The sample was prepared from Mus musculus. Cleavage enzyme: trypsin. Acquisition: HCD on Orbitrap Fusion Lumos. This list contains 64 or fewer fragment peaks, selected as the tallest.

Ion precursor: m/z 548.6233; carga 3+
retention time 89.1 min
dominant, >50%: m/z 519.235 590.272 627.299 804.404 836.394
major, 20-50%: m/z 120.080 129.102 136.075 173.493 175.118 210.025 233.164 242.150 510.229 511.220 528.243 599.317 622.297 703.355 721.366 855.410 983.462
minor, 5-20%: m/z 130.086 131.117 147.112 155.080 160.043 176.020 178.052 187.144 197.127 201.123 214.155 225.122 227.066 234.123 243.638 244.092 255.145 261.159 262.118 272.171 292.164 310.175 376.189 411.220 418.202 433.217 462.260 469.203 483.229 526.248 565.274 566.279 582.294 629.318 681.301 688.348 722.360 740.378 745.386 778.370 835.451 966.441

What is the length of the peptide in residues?
15 amino acid residues.

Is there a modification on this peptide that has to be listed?
Yes: carbamidomethylation on C13.

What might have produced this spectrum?
LQQSAALQTLASC(cam)PR - near certain, 99%

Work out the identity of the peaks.
y1 175.118
a2 214.155
b2-NH3 225.122
b2 242.150
y2-NH3 255.145
y2 272.171
y4 519.235
b6-NH3 582.294
y5 590.272
b6 599.317
y12-NH3++ 629.318
y6 703.355
y7 804.404

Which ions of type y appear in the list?
y1, y2, y4, y5, y6 and y7.

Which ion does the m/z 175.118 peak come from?
The ion at m/z 175.118 is y1, corresponding to the last residue (R), charge 1+.